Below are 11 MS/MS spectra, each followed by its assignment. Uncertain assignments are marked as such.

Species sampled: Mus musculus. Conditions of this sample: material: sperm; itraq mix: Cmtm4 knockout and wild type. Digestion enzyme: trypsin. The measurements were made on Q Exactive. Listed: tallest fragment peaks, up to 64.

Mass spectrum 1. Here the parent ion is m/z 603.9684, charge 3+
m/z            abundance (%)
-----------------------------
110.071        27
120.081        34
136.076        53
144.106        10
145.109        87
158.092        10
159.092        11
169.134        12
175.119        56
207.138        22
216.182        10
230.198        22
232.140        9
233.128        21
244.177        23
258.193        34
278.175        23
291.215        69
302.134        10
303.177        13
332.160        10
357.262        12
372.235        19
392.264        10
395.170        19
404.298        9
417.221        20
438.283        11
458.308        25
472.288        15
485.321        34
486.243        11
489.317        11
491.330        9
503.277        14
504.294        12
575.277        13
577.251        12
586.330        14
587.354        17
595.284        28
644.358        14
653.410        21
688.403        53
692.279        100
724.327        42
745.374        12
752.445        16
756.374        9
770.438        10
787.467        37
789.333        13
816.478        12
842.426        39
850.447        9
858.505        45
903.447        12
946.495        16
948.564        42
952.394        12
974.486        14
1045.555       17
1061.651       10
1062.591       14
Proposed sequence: [iTRAQ4plex]-SANC[Carbamidomethyl]DPYAVTEAIVR, probability 99%
Modifications: an iTRAQ 4-plex tag on the N-terminus and carbamidomethylation on C4
Formula: C74[13C]3H124N21[15N]O26S
Monoisotopic mass: 1808.8849 Da
Bonds covered: 12 of 14
Matched peaks:
| m/z | ion |
|---|---|
| 136.076 | imm Y |
| 145.109 | cleaved tag |
| 158.092 | y1-NH3+ |
| 175.119 | y1+ |
| 232.140 | b1+ |
| 302.134 | internal TEA |
| 303.177 | b2+ |
| 332.160 | internal PYA |
| 417.221 | b3+ |
| 458.308 | y4+ |
| 577.251 | b4+ |
| 587.354 | y5+ |
| 688.403 | y6+ |
| 692.279 | b5+ |
| 770.438 | y7-NH3+ |
| 787.467 | y7+ |
| 789.333 | b6+ |
| 858.505 | y8+ |
| 952.394 | b7+ |

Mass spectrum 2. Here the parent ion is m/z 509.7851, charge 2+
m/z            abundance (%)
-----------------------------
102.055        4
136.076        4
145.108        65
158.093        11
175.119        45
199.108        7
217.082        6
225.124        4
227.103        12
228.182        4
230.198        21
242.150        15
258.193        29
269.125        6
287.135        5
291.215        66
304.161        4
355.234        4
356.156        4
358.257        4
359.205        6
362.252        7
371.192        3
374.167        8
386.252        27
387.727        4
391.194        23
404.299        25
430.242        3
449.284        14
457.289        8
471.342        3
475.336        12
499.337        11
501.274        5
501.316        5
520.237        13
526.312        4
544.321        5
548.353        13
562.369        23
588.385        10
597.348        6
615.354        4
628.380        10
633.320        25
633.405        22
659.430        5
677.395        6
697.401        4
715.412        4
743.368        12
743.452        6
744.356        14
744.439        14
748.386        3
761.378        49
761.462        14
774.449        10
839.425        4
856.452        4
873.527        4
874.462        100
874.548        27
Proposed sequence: [iTRAQ4plex]-LQLESER, probability 99%
Modifications: an iTRAQ 4-plex tag on the N-terminus
Formula: C40[13C]3H75N12[15N]O15
Monoisotopic mass: 1017.5577 Da
Bonds covered: 6 of 6
Organism: Mus musculus
Matched peaks:
| m/z | ion |
|---|---|
| 102.055 | imm E |
| 145.108 | cleaved tag |
| 158.093 | y1-NH3+ |
| 175.119 | y1+ |
| 230.198 | a1+ |
| 258.193 | b1+ |
| 287.135 | y2-NH3+ |
| 304.161 | y2+ |
| 358.257 | a2+ |
| 371.192 | internal QLE |
| 374.167 | y3-NH3+ |
| 386.252 | b2+ |
| 391.194 | y3+ |
| 471.342 | a3+ |
| 499.337 | b3+ |
| 501.274 | parent-NH3++ |
| 520.237 | y4+ |
| 628.380 | b4+ |
| 633.320 | y5+ |
| 697.401 | b5-H2O+ |
| 715.412 | b5+ |
| 743.368 | y6-H2O+ |
| 744.356 | y6-NH3+ |
| 761.378 | y6+ |

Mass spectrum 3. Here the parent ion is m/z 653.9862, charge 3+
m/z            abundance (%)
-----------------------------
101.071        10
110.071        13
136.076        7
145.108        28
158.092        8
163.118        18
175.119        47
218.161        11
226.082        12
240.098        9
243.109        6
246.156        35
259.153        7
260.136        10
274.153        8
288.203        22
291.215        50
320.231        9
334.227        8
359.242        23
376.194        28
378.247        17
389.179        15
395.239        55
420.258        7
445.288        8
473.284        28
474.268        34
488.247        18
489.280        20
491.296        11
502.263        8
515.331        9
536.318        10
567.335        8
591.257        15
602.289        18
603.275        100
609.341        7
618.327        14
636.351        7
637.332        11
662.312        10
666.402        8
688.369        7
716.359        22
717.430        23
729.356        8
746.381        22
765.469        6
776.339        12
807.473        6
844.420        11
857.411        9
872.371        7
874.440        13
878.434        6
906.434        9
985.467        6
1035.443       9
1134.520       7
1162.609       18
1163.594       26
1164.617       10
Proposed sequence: [iTRAQ4plex]-N[Deamidated]EVDIQNQQQEISNR, probability 98%
Modifications: an iTRAQ 4-plex tag on the N-terminus and deamidation on N1
Formula: C76[13C]3H130N25[15N]O32
Monoisotopic mass: 1958.9415 Da
Bonds covered: 12 of 14
Organism: Mus musculus
Matched peaks:
| m/z | ion |
|---|---|
| 101.071 | imm Q |
| 145.108 | cleaved tag |
| 158.092 | y1-NH3+ |
| 175.119 | y1+ |
| 260.136 | b1+ |
| 376.194 | y3+ |
| 389.179 | b2+ |
| 488.247 | b3+ |
| 489.280 | y4+ |
| 603.275 | b4+ |
| 618.327 | y5+ |
| 688.369 | a5+ |
| 716.359 | b5+ |
| 729.356 | y6-NH3+ |
| 746.381 | y6+ |
| 844.420 | b6+ |
| 857.411 | y7-NH3+ |
| 874.440 | y7+ |
| 985.467 | y8-NH3+ |

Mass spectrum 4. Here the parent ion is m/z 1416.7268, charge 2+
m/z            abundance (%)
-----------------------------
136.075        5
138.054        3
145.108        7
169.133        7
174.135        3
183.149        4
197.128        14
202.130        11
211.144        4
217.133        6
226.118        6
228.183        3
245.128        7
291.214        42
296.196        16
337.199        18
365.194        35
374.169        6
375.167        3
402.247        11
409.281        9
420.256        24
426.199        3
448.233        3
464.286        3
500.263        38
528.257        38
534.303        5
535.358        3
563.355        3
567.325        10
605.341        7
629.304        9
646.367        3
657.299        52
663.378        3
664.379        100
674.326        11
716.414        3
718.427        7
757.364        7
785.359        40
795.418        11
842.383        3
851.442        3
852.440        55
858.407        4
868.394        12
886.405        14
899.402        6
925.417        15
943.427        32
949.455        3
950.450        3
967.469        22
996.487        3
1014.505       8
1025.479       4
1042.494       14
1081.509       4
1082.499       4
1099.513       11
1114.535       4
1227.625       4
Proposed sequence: [iTRAQ4plex]-GYYEQTGVGPLPVVLFN[Deamidated]GMPFEK[iTRAQ4plex] at M+1, probability 90%
Modifications: an iTRAQ 4-plex tag on the N-terminus, deamidation on N17 and an iTRAQ 4-plex tag on K23
Formula: C128[13C]6H199N27[15N]2O36S
Monoisotopic mass: 2830.4495 Da
Bonds covered: 18 of 22
Organism: Mus musculus
Matched peaks:
| m/z | ion |
|---|---|
| 136.075 | imm Y |
| 145.108 | cleaved tag |
| 169.133 | internal PV-CO |
| 174.135 | a1+ |
| 183.149 | internal PL-CO |
| 197.128 | internal PV |
| 202.130 | b1+ |
| 211.144 | internal PL |
| 217.133 | internal PF-CO |
| 245.128 | internal PF |
| 291.214 | y1+ |
| 296.196 | internal PVV |
| 337.199 | a2+ |
| 365.194 | b2+ |
| 374.169 | internal PFE |
| 402.247 | y2-H2O+ |
| 409.281 | internal LPVV |
| 420.256 | y2+ |
| 500.263 | a3+ |
| 528.257 | b3+ |
| 567.325 | y3+ |
| 629.304 | a4+ |
| 646.367 | y4-H2O+ |
| 657.299 | b4+ |
| 664.379 | y4+ |
| 757.364 | a5+ |
| 785.359 | b5+ |
| 795.418 | y5+ |
| 852.440 | y6+ |
| 858.407 | a6+ |
| 868.394 | b6-H2O+ |
| 886.405 | b6+ |
| 925.417 | b7-H2O+ |
| 943.427 | b7+ |
| 949.455 | y7-H2O+ |
| 950.450 | y7-H2O+ isotope |
| 967.469 | y7+ |
| 1014.505 | a8+ |
| 1042.494 | b8+ |
| 1081.509 | b9-H2O+ |
| 1082.499 | b9-NH3+ |
| 1099.513 | b9+ |
| 1114.535 | y8+ |
| 1227.625 | y9+ |

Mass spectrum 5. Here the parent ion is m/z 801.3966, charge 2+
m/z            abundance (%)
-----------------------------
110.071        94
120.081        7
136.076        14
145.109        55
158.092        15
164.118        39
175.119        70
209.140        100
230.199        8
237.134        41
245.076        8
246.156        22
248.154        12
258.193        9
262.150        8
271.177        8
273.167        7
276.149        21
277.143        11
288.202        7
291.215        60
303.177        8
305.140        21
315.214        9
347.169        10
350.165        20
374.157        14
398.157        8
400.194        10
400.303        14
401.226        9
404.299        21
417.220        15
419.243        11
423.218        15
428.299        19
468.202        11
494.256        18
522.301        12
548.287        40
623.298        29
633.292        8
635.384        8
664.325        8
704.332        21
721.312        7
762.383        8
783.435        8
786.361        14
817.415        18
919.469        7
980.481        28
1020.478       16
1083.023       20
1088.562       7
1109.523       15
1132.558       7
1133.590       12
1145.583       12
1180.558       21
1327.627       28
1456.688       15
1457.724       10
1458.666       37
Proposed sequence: [iTRAQ4plex]-C[Carbamidomethyl]YLTMTQALEAR at M+1, probability 55%
Matched peaks:
| m/z | ion |
|---|---|
| 136.076 | imm Y |
| 145.109 | cleaved tag |
| 158.092 | y1-NH3+ |
| 175.119 | y1+ |
| 246.156 | y2+ |
| 277.143 | a1+ |
| 305.140 | b1+ |
| 468.202 | b2+ |
| 664.325 | b4-H2O+ |
| 919.469 | y8+ |
| 1133.590 | y10+ |

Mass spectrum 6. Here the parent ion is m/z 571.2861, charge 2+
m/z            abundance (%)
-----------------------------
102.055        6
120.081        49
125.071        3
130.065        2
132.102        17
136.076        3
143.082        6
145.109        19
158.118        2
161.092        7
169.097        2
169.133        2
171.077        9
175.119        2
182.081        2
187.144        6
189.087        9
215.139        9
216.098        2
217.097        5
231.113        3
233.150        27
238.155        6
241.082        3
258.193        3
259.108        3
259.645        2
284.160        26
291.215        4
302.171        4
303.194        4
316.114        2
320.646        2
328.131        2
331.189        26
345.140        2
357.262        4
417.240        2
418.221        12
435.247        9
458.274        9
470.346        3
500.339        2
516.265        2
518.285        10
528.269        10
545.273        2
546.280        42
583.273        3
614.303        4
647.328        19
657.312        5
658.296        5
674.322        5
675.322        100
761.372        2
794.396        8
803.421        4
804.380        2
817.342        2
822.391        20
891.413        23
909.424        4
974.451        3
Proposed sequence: [iTRAQ4plex]-WSQEFSTL, probability 99%
Modifications: an iTRAQ 4-plex tag on the N-terminus
Formula: C50[13C]3H76N11[15N]O16
Monoisotopic mass: 1140.5573 Da
Bonds covered: 7 of 7
Organism: Mus musculus
Matched peaks:
| m/z | ion |
|---|---|
| 102.055 | imm E |
| 120.081 | imm F |
| 132.102 | y1+ |
| 145.109 | cleaved tag |
| 161.092 | internal ST-CO |
| 171.077 | internal ST-H2O |
| 189.087 | internal ST |
| 215.139 | y2-H2O+ |
| 216.098 | internal SQ |
| 233.150 | y2+ |
| 302.171 | y3-H2O+ |
| 303.194 | a1+ |
| 331.189 | b1+ |
| 345.140 | internal SQE |
| 418.221 | b2+ |
| 518.285 | a3+ |
| 528.269 | b3-H2O+ |
| 546.280 | b3+ |
| 647.328 | a4+ |
| 657.312 | b4-H2O+ |
| 658.296 | b4-NH3+ |
| 675.322 | b4+ |
| 794.396 | a5+ |
| 804.380 | b5-H2O+ |
| 822.391 | b5+ |
| 891.413 | b6-H2O+ |
| 909.424 | b6+ |

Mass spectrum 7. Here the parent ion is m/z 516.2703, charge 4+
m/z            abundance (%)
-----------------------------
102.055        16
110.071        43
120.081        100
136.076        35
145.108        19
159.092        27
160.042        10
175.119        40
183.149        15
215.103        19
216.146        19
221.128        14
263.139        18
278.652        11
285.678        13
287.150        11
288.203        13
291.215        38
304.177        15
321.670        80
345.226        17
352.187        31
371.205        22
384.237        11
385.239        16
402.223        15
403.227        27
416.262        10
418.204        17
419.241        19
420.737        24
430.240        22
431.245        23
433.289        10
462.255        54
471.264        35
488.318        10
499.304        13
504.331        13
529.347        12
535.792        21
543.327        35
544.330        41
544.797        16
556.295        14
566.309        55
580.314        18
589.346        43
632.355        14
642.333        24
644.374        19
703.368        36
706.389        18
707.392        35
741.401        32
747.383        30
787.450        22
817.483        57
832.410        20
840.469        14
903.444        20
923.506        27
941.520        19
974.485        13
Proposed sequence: [iTRAQ4plex]-RPEDVVTFAAEHFRPF, probability 99%
Modifications: an iTRAQ 4-plex tag on the N-terminus
Formula: C93[13C]3H140N25[15N]O25
Monoisotopic mass: 2061.0554 Da
Bonds covered: 11 of 15
Organism: Mus musculus
Matched peaks:
| m/z | ion |
|---|---|
| 102.055 | imm E |
| 110.071 | imm H |
| 120.081 | imm F |
| 145.108 | cleaved tag |
| 215.103 | internal DV |
| 263.139 | y2+ |
| 304.177 | internal FR |
| 321.670 | b4++ |
| 352.187 | y5++ |
| 371.205 | b5++ |
| 419.241 | y3+ |
| 420.737 | b6++ |
| 462.255 | b7-H2O++ |
| 471.264 | b7++ |
| 535.792 | b8-H2O++ |
| 544.797 | b8++ |
| 566.309 | y4+ |
| 580.314 | b9++ |
| 642.333 | b4+ |
| 703.368 | y5+ |
| 741.401 | b5+ |
| 832.410 | y6+ |
| 840.469 | b6+ |
| 903.444 | y7+ |
| 923.506 | b7-H2O+ |
| 941.520 | b7+ |
| 974.485 | y8+ |

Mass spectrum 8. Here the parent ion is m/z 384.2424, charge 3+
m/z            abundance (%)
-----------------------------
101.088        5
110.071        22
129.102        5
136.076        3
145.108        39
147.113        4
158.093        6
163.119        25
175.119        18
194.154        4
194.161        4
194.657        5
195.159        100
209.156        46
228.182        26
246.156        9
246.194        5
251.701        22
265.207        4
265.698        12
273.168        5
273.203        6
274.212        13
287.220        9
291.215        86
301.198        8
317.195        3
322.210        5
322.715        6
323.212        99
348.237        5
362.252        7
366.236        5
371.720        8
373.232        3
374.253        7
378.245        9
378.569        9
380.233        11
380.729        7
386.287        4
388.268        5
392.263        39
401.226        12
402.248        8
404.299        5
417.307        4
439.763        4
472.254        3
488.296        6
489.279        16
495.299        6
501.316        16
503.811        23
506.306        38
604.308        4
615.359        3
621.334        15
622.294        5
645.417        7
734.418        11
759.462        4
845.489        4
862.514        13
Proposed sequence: [iTRAQ4plex]-K[iTRAQ4plex]IDGTGK[iTRAQ4plex], probability 90%
Modifications: an iTRAQ 4-plex tag on the N-terminus, an iTRAQ 4-plex tag on K1 and an iTRAQ 4-plex tag on K7
Formula: C42[13C]9H91N12[15N]3O14
Monoisotopic mass: 1149.7083 Da
Bonds covered: 5 of 6
Matched peaks:
| m/z | ion |
|---|---|
| 145.108 | cleaved tag |
| 209.156 | b1++ |
| 265.698 | b2++ |
| 273.203 | y1-H2O+ |
| 291.215 | y1+ |
| 323.212 | b3++ |
| 348.237 | y2+ |
| 378.245 | parent-H2O+++ |
| 378.569 | parent-NH3+++ |
| 402.248 | b5++ |
| 417.307 | b1+ |
| 488.296 | y4-H2O+ |
| 489.279 | y4-NH3+ |
| 506.306 | y4+ |
| 604.308 | y5-NH3+ |
| 621.334 | y5+ |
| 645.417 | b3+ |
| 734.418 | y6+ |

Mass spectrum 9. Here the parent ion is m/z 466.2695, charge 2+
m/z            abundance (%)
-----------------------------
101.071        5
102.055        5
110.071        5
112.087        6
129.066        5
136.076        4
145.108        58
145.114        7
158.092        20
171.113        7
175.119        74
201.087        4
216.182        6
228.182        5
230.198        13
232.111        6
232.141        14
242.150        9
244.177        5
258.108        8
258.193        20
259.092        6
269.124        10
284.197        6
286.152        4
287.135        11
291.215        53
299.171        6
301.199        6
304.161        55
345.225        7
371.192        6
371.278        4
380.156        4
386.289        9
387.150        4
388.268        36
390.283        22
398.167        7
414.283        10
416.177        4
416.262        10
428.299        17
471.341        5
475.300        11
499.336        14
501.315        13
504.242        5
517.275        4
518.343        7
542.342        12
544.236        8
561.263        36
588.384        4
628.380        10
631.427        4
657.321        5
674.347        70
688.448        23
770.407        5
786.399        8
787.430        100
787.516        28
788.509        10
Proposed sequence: [iTRAQ4plex]-LLGAEER, probability 99%
Modifications: an iTRAQ 4-plex tag on the N-terminus
Formula: C37[13C]3H70N11[15N]O13
Monoisotopic mass: 930.5256 Da
Bonds covered: 6 of 6
Matched peaks:
| m/z | ion |
|---|---|
| 102.055 | imm E |
| 112.087 | imm R-NH3 |
| 145.108 | cleaved tag |
| 158.092 | y1-NH3+ |
| 175.119 | y1+ |
| 230.198 | a1+ |
| 242.150 | internal LGA |
| 258.108 | internal GAE |
| 258.193 | b1+ |
| 286.152 | y2-H2O+ |
| 287.135 | y2-NH3+ |
| 304.161 | y2+ |
| 371.192 | internal LGAE |
| 371.278 | b2+ |
| 387.150 | internal GAEE |
| 416.177 | y3-NH3+ |
| 428.299 | b3+ |
| 471.341 | a4+ |
| 499.336 | b4+ |
| 504.242 | y4+ |
| 544.236 | y5-NH3+ |
| 561.263 | y5+ |
| 628.380 | b5+ |
| 657.321 | y6-NH3+ |
| 674.347 | y6+ |

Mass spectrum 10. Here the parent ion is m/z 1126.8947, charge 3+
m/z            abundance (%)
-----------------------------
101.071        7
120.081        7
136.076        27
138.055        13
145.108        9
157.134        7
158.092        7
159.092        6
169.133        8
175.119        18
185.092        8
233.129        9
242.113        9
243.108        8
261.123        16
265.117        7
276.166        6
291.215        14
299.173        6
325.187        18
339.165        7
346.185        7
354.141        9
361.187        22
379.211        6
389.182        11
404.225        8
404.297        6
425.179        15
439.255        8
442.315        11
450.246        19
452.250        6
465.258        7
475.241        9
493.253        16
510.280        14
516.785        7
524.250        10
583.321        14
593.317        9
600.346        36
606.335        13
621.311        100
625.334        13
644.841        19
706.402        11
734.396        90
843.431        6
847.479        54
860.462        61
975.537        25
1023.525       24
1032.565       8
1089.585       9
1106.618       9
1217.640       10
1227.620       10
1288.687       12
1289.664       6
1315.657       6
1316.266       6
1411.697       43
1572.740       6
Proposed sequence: [iTRAQ4plex]-GGSFQLLQGGQALEYLC[Carbamidomethyl]PSGFYPYPVQTR at M+1, probability 99%
Modifications: an iTRAQ 4-plex tag on the N-terminus and carbamidomethylation on C17
Formula: C152[13C]3H229N38[15N]O44S
Monoisotopic mass: 3376.6672 Da
Bonds covered: 18 of 28
Matched peaks:
| m/z | ion |
|---|---|
| 101.071 | imm Q |
| 120.081 | imm F |
| 136.076 | imm Y |
| 145.108 | cleaved tag |
| 158.092 | y1-NH3+ |
| 175.119 | y1+ |
| 185.092 | internal PS |
| 233.129 | internal YP-CO |
| 242.113 | internal PSG |
| 243.108 | internal QGG |
| 261.123 | internal YP |
| 276.166 | y2+ |
| 299.173 | internal LQG |
| 325.187 | internal PVQ |
| 346.185 | b3+ |
| 389.182 | internal PSGF |
| 404.225 | y3+ |
| 465.258 | a4+ |
| 475.241 | b4-H2O+ |
| 493.253 | b4+ |
| 583.321 | y5-NH3+ |
| 593.317 | a5+ |
| 600.346 | y5+ |
| 621.311 | b5+ |
| 706.402 | a6+ |
| 734.396 | b6+ |
| 843.431 | y7-NH3+ |
| 847.479 | b7+ |
| 860.462 | y7+ |
| 975.537 | b8+ |
| 1023.525 | y8+ |
| 1032.565 | b9+ |
| 1089.585 | b10+ |
| 1217.640 | b11+ |
| 1227.620 | y10+ |
| 1288.687 | b12+ |
| 1411.697 | y12+ |

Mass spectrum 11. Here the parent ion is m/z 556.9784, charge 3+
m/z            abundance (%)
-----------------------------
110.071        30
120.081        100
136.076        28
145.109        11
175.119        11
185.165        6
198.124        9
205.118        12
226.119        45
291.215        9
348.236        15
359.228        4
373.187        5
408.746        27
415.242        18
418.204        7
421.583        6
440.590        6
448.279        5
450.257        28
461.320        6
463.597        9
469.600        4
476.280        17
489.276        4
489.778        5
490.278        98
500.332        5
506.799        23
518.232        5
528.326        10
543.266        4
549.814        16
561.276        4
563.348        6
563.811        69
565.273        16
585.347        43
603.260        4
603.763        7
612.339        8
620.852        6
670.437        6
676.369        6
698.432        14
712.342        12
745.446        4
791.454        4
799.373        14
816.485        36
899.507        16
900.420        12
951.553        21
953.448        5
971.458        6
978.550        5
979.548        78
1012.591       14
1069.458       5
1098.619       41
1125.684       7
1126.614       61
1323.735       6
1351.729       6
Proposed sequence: [iTRAQ4plex]-FRPSIAYFPQIVS, probability 99%
Modifications: an iTRAQ 4-plex tag on the N-terminus
Formula: C78[13C]3H121N18[15N]O19
Monoisotopic mass: 1667.9157 Da
Bonds covered: 8 of 12
Organism: Mus musculus
Matched peaks:
| m/z | ion |
|---|---|
| 120.081 | imm F |
| 136.076 | imm Y |
| 145.109 | cleaved tag |
| 198.124 | internal PQ-CO |
| 205.118 | y2+ |
| 226.119 | internal PQ |
| 373.187 | internal FPQ |
| 408.746 | b6++ |
| 448.279 | b2+ |
| 490.278 | b7++ |
| 563.811 | b8++ |
| 612.339 | b9++ |
| 676.369 | b10++ |
| 745.446 | b5+ |
| 816.485 | b6+ |
| 951.553 | a7+ |
| 979.548 | b7+ |
| 1098.619 | a8+ |
| 1126.614 | b8+ |
| 1323.735 | a10+ |
| 1351.729 | b10+ |